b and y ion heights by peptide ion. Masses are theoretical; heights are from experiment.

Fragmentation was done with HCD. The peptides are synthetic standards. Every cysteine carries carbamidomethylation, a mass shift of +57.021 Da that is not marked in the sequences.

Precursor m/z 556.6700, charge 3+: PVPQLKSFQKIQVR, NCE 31
736.441	100 (y12++)
197.128	18 (b2)
623.885	11 (y10++)
1005.584	7 (y8)
175.119	6 (y1)
515.330	6 (y4)
687.914	5 (y11++)
402.246	4 (y3)
643.425	4 (y5)
567.343	3 (y9++)
785.975	3 (y13++)
918.552	3 (y7)
1133.679	3 (y9)
1246.763	3 (y10)
503.296	2 (y8++)
577.340	2 (b10++)
771.484	2 (y6)
274.187	1 (y2)

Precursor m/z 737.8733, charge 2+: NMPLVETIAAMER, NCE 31
1229.656	100 (y11)
920.451	83 (y8)
1019.519	78 (y9)
615.332	49 (y11++)
791.408	45 (y7)
577.276	31 (y5)
1132.603	21 (y10)
690.360	20 (y6)
343.143	15 (b3)
246.091	14 (b2)
506.239	14 (y4)
175.119	11 (y1)
435.202	6 (y3)
304.162	3 (y2)
456.228	3 (b4)
555.296	2 (b5)
680.852	1 (y12++)

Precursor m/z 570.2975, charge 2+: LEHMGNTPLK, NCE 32
449.234	100 (y8++)
760.402	39 (y7)
629.362	31 (y6)
380.193	24 (b3)
357.250	18 (y3)
897.461	18 (y8)
147.113	14 (y1)
513.755	12 (y9++)
783.345	10 (b7)
243.134	5 (b2)
511.233	4 (b4)
260.197	3 (y2)
458.297	3 (y4)
993.482	3 (b9)
572.340	2 (y5)
682.298	2 (b6)
1026.504	2 (y9)
392.176	1 (b7++)
568.255	1 (b5)

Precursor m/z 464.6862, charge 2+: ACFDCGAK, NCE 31
697.297	100 (y6)
550.229	47 (y5)
435.202	31 (y4)
232.075	28 (b2)
275.171	17 (y3)
429.168	12 (y7++)
147.113	9 (y1)
857.328	6 (y7)
218.150	3 (y2)

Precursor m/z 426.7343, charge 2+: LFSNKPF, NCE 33
592.309	100 (y5)
263.139	56 (y2)
739.377	42 (y6)
391.234	25 (y3)
261.160	23 (b2)
505.277	15 (y4)
166.086	5 (y1)

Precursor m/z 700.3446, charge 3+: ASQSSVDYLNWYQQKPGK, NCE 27
906.949	100 (y15++)
301.187	53 (y3)
770.383	45 (y12++)
863.433	43 (y14++)
848.462	24 (y7)
819.917	23 (y13++)
159.076	20 (b2)
712.870	18 (y11++)
1148.585	18 (y9)
970.979	16 (y16++)
429.282	13 (y4)
685.399	13 (y6)
574.796	12 (y9++)
1034.542	11 (y8)
374.167	9 (b4)
557.341	9 (y5)
147.113	8 (y1)
631.338	8 (y10++)
1261.669	8 (y10)
287.135	5 (b3)
1014.495	5 (y17++)
204.134	4 (y2)
1424.732	4 (y11)
424.735	3 (y7++)
343.203	2 (y6++)
517.775	2 (y8++)
560.267	2 (b6)
838.358	2 (b8)
1539.759	2 (y12)

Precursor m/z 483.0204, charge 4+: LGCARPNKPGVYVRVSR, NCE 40
605.997	100 (y16+++)
516.801	41 (y9++)
686.396	25 (y12++)
586.990	24 (y15+++)
175.119	14 (y1)
468.275	13 (y8++)
533.646	11 (y14+++)
171.113	5 (b2)
361.219	5 (y3)
580.849	4 (y10++)
637.870	4 (y11++)
779.452	4 (y6)
558.282	3 (b5)
1032.595	3 (y9)
262.151	2 (y2)
344.870	2 (y9+++)
390.230	2 (y6++)
439.764	2 (y7++)
457.933	2 (y12+++)
509.967	2 (y13+++)
769.377	2 (b7)
897.472	2 (b8)
308.698	1 (y5++)
331.143	1 (b3)
764.447	1 (y13++)
935.542	1 (y8)

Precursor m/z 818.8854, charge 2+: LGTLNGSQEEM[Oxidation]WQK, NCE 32
272.160	100 (b3)
1138.483	95 (y9)
1252.526	89 (y10)
461.251	45 (y3)
1081.462	44 (y8)
866.371	39 (y6)
737.329	37 (y5)
608.286	32 (y4)
147.113	30 (y1)
994.430	28 (y7)
171.113	24 (b2)
275.171	22 (y2)
1365.610	14 (y11)
499.287	8 (b5)
626.767	6 (y10++)
1176.520	5 (b11)
1523.679	5 (y13)
683.309	4 (y11++)
762.343	4 (y13++)